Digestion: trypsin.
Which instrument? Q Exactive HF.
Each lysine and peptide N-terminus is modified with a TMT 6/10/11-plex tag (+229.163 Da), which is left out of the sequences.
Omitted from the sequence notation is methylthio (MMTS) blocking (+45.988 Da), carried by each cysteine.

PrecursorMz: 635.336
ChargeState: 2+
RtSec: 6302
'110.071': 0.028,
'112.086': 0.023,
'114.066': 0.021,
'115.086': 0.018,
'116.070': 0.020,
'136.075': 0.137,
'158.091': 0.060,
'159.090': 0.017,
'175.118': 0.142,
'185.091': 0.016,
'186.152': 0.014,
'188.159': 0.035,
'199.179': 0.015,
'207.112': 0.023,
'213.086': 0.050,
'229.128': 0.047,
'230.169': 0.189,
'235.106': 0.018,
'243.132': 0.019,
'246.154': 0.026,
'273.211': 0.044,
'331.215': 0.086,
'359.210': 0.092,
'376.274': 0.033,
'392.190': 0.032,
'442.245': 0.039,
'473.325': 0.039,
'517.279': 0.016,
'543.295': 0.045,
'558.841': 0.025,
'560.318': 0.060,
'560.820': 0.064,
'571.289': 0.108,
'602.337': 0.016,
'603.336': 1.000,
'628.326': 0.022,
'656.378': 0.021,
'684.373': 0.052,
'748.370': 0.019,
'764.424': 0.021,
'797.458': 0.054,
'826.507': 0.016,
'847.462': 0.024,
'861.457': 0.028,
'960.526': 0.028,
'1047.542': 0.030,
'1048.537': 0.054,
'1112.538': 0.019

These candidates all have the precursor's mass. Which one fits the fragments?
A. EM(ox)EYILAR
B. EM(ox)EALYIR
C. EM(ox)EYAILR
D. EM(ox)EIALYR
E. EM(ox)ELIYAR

EM(ox)ELIYAR (E).

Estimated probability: 0.99
Fragment assignments:
ion	m/z
y1	175.118
y2	246.154
y6	764.424
b1	359.210
b4	748.370
b5	861.457
y1-NH3	158.091
y2-NH3	229.128
y3-NH3	392.190
y7-CH4SO	847.462
b2-CH4SO	442.245
b3-CH4SO	571.289
b4-CH4SO	684.373
b5-CH4SO	797.458
a1	331.215
precursor-CH4SO++	603.336
R-NH3 immonium	112.086
Y immonium	136.075
intact tag	230.169